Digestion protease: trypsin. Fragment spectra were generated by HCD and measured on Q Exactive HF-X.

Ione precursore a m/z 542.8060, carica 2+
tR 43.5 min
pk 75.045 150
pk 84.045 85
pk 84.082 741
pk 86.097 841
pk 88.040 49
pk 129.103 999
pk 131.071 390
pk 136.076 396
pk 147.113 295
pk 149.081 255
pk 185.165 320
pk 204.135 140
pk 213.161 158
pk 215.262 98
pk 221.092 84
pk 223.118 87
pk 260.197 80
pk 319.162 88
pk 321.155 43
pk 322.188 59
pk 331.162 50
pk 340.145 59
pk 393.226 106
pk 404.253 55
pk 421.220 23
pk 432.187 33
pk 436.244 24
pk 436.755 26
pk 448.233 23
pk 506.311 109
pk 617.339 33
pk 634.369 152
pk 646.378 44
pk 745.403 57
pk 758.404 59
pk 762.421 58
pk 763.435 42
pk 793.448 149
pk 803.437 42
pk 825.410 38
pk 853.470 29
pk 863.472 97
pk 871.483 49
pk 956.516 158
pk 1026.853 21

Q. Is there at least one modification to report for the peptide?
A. Negative.

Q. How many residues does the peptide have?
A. It contains 9 residues.

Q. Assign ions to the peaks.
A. 147.113 = y1 +K, 260.197 = y2 +L, 404.253 = y4 +GS, 646.378 = y6 +EI, 793.448 = y7 +F, 956.516 = y8 +Y, 825.410 = b7, 129.103 = y1-H2O, 421.220 = b3-H2O, 84.045 = imm. E-H2O, 84.082 = imm. K-NH3, 86.097 = imm. L/I, 136.076 = imm. Y

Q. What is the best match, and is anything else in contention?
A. KYFEIGSLK [almost certain]
Looks chimeric with: GYTQQLAFR [z=2] - 221.092 = b2, 322.188 = y2, 393.226 = y3, 506.311 = y4, 634.369 = y5, 863.472 = y7